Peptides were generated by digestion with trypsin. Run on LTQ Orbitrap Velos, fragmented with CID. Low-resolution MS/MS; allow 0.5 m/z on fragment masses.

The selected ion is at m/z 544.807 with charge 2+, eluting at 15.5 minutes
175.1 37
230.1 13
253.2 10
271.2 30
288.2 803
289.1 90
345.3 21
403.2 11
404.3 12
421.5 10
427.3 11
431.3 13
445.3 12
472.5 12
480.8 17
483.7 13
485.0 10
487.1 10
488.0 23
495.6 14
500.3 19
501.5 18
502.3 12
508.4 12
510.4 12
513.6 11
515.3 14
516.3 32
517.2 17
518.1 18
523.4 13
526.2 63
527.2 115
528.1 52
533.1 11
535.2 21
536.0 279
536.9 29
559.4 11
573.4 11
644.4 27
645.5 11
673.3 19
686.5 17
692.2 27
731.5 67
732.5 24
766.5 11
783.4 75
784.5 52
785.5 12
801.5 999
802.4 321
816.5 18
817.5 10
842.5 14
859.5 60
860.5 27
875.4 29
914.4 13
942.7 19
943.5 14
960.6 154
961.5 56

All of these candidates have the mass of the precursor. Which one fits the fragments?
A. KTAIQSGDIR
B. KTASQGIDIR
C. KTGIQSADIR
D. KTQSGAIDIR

D - KTQSGAIDIR.

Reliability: 99%
Annotation:
175.1 → y1
288.2 → y2
516.3 → y4
644.4 → y6
731.5 → y7
859.5 → y8
960.6 → y9
801.5 → b8
271.2 → y2-NH3
783.4 → b8-H2O
536.0 → precursor-H2O++
645.5 → y6 isotope
732.5 → y7 isotope
802.4 → b8 isotope
860.5 → y8 isotope
961.5 → y9 isotope